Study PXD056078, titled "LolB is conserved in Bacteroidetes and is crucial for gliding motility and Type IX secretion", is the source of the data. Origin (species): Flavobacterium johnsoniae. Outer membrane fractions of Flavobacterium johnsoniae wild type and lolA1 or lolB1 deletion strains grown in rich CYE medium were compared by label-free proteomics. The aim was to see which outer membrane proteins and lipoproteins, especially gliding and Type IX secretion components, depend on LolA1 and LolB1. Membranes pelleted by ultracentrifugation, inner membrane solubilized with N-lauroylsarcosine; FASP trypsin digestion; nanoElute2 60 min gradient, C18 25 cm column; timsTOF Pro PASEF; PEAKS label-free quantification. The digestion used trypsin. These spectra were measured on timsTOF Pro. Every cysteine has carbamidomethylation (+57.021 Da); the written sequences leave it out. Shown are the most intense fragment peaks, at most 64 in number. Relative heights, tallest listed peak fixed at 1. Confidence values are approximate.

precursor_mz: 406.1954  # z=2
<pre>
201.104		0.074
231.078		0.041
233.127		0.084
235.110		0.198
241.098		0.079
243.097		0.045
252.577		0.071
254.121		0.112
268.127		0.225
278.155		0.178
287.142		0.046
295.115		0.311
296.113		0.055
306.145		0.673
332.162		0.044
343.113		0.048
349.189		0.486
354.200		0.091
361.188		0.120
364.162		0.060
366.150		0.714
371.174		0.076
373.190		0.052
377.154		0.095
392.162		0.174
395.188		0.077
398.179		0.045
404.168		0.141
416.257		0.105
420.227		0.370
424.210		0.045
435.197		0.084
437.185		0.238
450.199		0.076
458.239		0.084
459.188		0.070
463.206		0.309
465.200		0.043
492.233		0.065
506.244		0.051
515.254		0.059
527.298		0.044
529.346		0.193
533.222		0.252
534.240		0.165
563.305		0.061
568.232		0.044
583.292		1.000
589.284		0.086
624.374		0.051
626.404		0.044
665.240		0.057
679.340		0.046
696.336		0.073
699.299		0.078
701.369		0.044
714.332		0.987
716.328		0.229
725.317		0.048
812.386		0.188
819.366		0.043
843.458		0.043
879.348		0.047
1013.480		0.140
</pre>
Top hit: PMYAAMK
Estimated confidence: 80%
Not ruled out: other (20%)
Neutral mass: 810.376 Da
Peak labels: 583.292 -> y5, 714.332 -> y6, 366.150 -> int MYA, 306.145 -> int YAA, 349.189 -> y3, 420.227 -> y4, 463.206 -> b4, 437.185 -> int MYAA, 278.155 -> y2, 392.162 -> b3, 534.240 -> b5, 201.104 -> a2, 364.162 -> a3, 506.244 -> a5, 332.162 -> y3-NH3